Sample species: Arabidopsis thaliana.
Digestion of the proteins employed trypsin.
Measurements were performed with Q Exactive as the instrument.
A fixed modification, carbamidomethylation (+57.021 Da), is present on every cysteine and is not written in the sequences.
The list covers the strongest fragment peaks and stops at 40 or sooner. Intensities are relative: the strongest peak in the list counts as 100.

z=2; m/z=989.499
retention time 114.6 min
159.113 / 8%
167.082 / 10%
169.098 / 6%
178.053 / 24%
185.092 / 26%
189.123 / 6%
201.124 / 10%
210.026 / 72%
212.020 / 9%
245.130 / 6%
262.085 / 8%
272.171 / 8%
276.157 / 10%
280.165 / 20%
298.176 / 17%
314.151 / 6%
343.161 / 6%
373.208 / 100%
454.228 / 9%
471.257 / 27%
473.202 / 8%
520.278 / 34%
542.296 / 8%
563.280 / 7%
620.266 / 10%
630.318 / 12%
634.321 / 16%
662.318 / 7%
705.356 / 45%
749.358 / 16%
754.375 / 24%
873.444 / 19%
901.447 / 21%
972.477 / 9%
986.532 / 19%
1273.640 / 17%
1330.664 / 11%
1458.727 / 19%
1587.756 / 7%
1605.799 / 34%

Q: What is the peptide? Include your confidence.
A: YAKEAAAPAIGDTAQFPSLG
Posterior probability: 99%
Not ruled out: none found

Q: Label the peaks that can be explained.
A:
- int. PS-H2O, 167.082
- int. AP, 169.098
- int. PS, 185.092
- y2, 189.123
- int. SL, 201.124
- int. FP, 245.130
- y3, 276.157
- int. PSL-H2O, 280.165
- int. PSL, 298.176
- int. EAAA, 343.161
- y4, 373.208
- int. PAIGD, 454.228
- y5, 520.278
- b5, 563.280
- b13²⁺, 630.318
- b6, 634.321
- b7, 705.356
- b9, 873.444
- b10, 986.532
- y13, 1273.640
- b14, 1330.664
- b15, 1458.727
- b16, 1605.799

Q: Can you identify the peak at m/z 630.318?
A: Assignment for m/z 630.318: b13²⁺, i.e. the first 13 residues (YAKEAAAPAIGDT), charge 2+.

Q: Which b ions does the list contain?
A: b5, b6, b7, b9, b10, b13, b14, b15 and b16.

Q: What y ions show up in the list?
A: y2, y3, y4, y5 and y13.